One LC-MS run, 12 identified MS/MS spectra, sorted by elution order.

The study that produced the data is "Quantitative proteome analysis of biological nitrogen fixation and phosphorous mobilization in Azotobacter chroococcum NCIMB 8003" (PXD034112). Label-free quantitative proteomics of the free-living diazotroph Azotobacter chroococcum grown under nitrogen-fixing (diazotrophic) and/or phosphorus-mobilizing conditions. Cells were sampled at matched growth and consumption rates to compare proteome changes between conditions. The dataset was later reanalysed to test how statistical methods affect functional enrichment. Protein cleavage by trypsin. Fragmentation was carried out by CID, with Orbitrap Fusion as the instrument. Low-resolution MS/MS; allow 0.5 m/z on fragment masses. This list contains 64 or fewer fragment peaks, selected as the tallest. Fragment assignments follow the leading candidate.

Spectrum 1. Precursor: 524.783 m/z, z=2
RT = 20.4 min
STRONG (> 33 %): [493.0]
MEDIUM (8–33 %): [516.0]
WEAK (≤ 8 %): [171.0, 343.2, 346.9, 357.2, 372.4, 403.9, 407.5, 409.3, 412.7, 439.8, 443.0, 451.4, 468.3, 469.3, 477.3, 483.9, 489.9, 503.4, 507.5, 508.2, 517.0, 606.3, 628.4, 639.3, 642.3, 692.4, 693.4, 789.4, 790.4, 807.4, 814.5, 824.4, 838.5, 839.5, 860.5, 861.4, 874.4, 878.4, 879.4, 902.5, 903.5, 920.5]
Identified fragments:
* 692.4 = y5
* 346.9 = y5++
* 878.4 = y7
* 439.8 = y7++
* 171.0 = b2
* 642.3 = b6
* 902.5 = b8
* 861.4 = y7-NH3
* 516.0 = parent-H2O++
* 693.4 = y5 M+1
* 879.4 = y7 M+1
* 903.5 = b8 M+1
First choice: AVADREM[Oxidation]LK
Conf.: secure
Backbone bonds with an ion: 4 of 8

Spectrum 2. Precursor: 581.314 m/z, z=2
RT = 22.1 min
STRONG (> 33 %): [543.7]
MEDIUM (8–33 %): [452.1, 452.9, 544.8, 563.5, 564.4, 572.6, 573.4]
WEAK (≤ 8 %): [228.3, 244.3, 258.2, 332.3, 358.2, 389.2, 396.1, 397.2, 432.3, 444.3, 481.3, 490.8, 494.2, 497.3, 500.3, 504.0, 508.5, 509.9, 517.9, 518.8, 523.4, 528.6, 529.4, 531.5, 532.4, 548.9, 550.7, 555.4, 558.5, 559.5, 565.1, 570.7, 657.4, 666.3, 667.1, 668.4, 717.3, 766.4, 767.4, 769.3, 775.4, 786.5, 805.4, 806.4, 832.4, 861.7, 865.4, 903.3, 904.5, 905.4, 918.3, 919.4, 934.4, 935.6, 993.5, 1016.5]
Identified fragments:
* 668.4 = y5
* 805.4 = y6
* 934.4 = y7
* 918.3 = b7
* 786.5 = b6-H2O
* 572.6 = parent-H2O++
* 806.4 = y6 M+1
* 935.6 = y7 M+1
First choice: VKEHFYNPK
Conf.: probable
Backbone bonds with an ion: 4 of 8

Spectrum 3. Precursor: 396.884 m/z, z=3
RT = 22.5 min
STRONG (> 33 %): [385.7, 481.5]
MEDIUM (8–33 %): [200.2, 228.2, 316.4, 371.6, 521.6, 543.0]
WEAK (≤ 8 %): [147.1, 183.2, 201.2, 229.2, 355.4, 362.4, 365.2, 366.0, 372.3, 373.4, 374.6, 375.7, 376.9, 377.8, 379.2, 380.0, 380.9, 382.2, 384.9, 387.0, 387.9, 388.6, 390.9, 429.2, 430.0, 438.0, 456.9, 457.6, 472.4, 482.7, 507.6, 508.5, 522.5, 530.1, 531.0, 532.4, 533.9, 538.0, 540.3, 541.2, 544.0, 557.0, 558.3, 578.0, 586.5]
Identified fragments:
* 316.4 = y5++
* 438.0 = y7++
* 481.5 = y8++
* 538.0 = y9++
* 228.2 = b2
* 521.6 = b9++
* 200.2 = a2
First choice: NLSQDDKLQK
Conf.: secure
Backbone bonds with an ion: 5 of 9

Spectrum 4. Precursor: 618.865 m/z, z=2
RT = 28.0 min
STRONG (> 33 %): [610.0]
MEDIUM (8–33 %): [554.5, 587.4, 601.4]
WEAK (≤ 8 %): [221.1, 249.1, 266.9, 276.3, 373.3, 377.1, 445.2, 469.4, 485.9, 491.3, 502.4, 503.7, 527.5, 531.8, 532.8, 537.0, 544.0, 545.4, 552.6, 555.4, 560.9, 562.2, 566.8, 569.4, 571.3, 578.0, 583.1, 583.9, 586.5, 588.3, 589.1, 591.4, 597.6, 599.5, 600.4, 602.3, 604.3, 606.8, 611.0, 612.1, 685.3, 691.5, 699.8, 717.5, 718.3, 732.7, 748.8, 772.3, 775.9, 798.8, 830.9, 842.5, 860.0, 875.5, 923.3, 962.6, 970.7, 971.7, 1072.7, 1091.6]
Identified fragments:
* 502.4 = y5
* 842.5 = y8
* 970.7 = y9
* 485.9 = y9++
* 554.5 = y10++
* 266.9 = b2
* 249.1 = b2-H2O
* 717.5 = b6-H2O
* 610.0 = parent-H2O++
* 971.7 = y9 M+1
First choice: EHKNLLGGLQK
Conf.: secure
Backbone bonds with an ion: 4 of 10

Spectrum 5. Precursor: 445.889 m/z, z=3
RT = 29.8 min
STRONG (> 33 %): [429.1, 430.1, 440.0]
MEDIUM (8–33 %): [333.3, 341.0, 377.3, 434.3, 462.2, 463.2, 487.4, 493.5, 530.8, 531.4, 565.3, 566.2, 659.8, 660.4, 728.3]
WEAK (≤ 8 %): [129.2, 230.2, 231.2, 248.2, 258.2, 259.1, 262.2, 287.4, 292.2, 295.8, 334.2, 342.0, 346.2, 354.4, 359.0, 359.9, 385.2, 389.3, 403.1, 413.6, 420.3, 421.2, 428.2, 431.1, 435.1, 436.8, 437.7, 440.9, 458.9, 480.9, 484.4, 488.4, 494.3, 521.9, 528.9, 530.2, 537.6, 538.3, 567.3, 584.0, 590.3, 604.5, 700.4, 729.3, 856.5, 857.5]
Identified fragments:
* 262.2 = y2
* 333.3 = y3
* 462.2 = y4
* 590.3 = y5
* 295.8 = y5++
* 377.3 = y6++
* 458.9 = y7++
* 487.4 = y8++
* 530.8 = y9++
* 604.5 = y10++
* 420.3 = b4
* 292.2 = b5++
* 258.2 = b2-H2O
* 259.1 = b2-NH3
* 346.2 = b3-NH3
* 565.3 = b5-H2O
* 728.3 = b6-H2O
* 493.5 = b8-H2O++
* 429.1 = b7-H2O++ or b7-NH3++
* 440.0 = parent-H2O+++
* 463.2 = y4 M+1
First choice: QFSGYYKEASR
Conf.: secure
Backbone bonds with an ion: 9 of 10

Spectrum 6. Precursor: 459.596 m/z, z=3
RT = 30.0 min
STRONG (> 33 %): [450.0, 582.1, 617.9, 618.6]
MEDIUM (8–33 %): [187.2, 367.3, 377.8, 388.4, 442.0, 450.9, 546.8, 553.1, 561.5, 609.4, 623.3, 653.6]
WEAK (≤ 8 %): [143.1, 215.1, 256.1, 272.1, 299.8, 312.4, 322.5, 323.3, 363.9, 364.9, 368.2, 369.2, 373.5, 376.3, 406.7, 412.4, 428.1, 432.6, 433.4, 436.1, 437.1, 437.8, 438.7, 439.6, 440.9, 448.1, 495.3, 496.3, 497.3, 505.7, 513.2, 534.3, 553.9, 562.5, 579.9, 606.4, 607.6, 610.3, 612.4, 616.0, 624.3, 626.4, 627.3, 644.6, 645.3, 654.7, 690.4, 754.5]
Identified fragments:
* 623.3 = y5
* 376.3 = y6++
* 561.5 = y9++
* 617.9 = y10++
* 653.6 = y11++
* 143.1 = b2
* 626.4 = b6
* 754.5 = b7
* 377.8 = b7++
* 442.0 = b8++
* 534.3 = b10++
* 367.3 = y3 or b4-NH3
* 624.3 = y5 M+1
* 627.3 = b6 M+1
First choice: AAIKELQQQGYK
Conf.: secure
Backbone bonds with an ion: 7 of 11

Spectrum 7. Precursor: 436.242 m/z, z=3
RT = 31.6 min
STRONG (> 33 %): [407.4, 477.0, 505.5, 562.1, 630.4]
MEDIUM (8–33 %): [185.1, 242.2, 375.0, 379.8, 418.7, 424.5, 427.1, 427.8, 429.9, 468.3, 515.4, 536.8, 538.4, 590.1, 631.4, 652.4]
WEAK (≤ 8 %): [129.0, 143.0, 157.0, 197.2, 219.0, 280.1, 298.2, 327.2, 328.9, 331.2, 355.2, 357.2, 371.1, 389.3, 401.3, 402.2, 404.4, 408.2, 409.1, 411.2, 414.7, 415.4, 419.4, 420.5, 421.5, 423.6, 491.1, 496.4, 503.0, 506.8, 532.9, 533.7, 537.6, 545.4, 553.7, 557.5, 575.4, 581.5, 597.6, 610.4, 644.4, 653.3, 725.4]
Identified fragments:
* 331.2 = y3
* 468.3 = y4
* 242.2 = y6+++
* 477.0 = y8++
* 505.5 = y9++
* 562.1 = y10++
* 375.0 = y10+++
* 610.4 = y11++
* 407.4 = y11+++
* 185.1 = b2
* 298.2 = b3
* 355.2 = b4
First choice: SPIGPMQQHIAK
Conf.: secure
Backbone bonds with an ion: 7 of 11

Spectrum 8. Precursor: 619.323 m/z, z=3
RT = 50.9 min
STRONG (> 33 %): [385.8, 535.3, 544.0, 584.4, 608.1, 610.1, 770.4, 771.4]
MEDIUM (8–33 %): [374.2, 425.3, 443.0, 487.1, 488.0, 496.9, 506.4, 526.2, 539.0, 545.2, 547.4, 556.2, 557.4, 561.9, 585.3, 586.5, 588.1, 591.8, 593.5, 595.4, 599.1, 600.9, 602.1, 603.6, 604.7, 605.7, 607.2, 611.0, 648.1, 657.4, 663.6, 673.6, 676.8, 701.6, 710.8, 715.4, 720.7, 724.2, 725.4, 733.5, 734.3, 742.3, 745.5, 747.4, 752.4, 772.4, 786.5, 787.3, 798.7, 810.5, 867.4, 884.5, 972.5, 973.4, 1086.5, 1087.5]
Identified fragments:
* 374.2 = y3
* 770.4 = y7
* 385.8 = y7++
* 884.5 = y8
* 443.0 = y8++
* 715.4 = b7
* 786.5 = b8
* 972.5 = b9
* 1086.5 = b10
* 544.0 = b10++
* 742.3 = b14++
* 771.4 = y7 M+1
* 787.3 = b8 M+1
* 973.4 = b9 M+1
* 1087.5 = b10 M+1
First choice: KSLDAAEAWNPEGIAQR
Conf.: secure
Backbone bonds with an ion: 5 of 16

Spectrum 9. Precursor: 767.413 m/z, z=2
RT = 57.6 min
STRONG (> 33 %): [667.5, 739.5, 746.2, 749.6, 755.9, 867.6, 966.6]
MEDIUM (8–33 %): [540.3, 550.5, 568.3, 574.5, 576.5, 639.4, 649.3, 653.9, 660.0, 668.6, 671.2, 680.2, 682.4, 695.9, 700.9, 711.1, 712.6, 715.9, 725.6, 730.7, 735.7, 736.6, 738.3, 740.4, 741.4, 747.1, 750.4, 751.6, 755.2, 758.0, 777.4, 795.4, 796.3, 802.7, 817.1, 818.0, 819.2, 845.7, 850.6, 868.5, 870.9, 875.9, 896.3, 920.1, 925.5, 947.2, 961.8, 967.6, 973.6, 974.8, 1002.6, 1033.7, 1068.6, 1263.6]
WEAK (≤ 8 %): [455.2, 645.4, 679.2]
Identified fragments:
* 739.5 = y6
* 867.6 = y7
* 966.6 = y8
* 653.9 = y11++
* 682.4 = y12++
* 711.1 = y13++
* 568.3 = b6
* 667.5 = b7
* 795.4 = b8
* 649.3 = b7-H2O
* 777.4 = b8-H2O
* 540.3 = a6
* 639.4 = a7
* 740.4 = y6 M+1
* 796.3 = b8 M+1
* 868.5 = y7 M+1
* 967.6 = y8 M+1
First choice: LGGPGWVQPC[Carbamidomethyl]PIPR
Conf.: secure
Backbone bonds with an ion: 6 of 13

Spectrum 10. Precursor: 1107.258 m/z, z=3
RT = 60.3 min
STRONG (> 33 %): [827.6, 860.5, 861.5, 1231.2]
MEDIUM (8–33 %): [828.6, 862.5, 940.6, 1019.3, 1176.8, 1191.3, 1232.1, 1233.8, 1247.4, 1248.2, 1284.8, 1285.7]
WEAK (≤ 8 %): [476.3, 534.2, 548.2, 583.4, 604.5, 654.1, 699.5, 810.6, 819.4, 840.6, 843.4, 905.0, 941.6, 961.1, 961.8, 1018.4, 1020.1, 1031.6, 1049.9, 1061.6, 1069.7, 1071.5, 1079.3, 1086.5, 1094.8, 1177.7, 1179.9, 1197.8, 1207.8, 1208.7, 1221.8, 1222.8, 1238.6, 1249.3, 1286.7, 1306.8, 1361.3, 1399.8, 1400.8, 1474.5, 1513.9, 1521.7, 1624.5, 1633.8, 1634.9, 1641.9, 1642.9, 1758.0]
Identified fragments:
* 827.6 = y7
* 940.6 = y8
* 1069.7 = y9
* 1197.8 = y10
* 1284.8 = y11
* 1399.8 = y12
* 1641.9 = y14
* 476.3 = b4
* 860.5 = b8
* 1207.8 = b11
* 604.5 = b11++
* 1306.8 = b12
* 961.1 = b18++
* 1247.4 = b23++
* 583.4 = y5-H2O
* 843.4 = b8-NH3
* 828.6 = y7 M+1
* 861.5 = b8 M+1
* 941.6 = y8 M+1
* 1285.7 = y11 M+1
First choice: YGVRPATDPHIVGSLDELDSQELPENLKVK
Conf.: probable
Backbone bonds with an ion: 11 of 29

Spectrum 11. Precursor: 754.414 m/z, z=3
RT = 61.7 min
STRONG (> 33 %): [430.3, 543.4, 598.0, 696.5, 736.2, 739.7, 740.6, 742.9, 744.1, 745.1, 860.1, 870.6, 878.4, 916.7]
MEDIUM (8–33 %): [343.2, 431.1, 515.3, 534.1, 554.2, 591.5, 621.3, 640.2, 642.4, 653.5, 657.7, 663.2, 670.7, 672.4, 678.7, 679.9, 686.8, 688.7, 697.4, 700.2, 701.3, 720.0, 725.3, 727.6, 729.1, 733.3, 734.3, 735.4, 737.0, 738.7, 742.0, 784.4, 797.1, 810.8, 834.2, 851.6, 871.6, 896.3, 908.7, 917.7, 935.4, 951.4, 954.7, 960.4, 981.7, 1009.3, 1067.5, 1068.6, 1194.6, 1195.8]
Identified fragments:
* 343.2 = y3
* 430.3 = y4
* 543.4 = y5
* 642.4 = y6
* 870.6 = y8
* 1194.6 = y11
* 598.0 = y11++
* 739.7 = y14++
* 784.4 = b7
* 1067.5 = b10
* 696.5 = b13++
* 860.1 = b16++
* 916.7 = b17++
* 431.1 = y4 M+1
* 871.6 = y8 M+1
* 1068.6 = b10 M+1
First choice: RTNIGQNPGEPNLLDVISPAR
Conf.: probable
Backbone bonds with an ion: 7 of 20

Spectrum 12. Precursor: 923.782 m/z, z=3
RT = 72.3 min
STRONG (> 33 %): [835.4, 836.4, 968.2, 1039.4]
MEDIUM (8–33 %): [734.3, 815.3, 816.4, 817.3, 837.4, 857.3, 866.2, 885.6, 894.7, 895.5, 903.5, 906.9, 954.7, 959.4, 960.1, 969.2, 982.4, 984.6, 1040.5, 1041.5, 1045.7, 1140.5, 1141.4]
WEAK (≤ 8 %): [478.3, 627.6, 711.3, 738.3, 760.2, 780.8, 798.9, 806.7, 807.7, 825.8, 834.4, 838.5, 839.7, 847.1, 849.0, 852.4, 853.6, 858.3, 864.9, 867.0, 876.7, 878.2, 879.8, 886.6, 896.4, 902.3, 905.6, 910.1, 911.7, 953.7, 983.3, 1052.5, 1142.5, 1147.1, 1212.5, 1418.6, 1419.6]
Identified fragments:
* 478.3 = y4
* 738.3 = y6
* 835.4 = y7
* 982.4 = y8
* 1039.4 = y9
* 1140.5 = y10
* 1418.6 = y12
* 953.7 = b9
* 1052.5 = b10
* 734.3 = b14++
* 815.3 = b15++
* 866.2 = b16++
* 894.7 = b17++
* 968.2 = b18++
* 885.6 = b17-H2O++
* 857.3 = b16-H2O++ or b16-NH3++
* 959.4 = b18-H2O++ or b18-NH3++
* 836.4 = y7 M+1
* 983.3 = y8 M+1
* 1040.5 = y9 M+1
* 1141.4 = y10 M+1
* 1419.6 = y12 M+1
First choice: LLRDNGVNAVEVADYTGFPEMMDGR
Conf.: probable
Backbone bonds with an ion: 10 of 24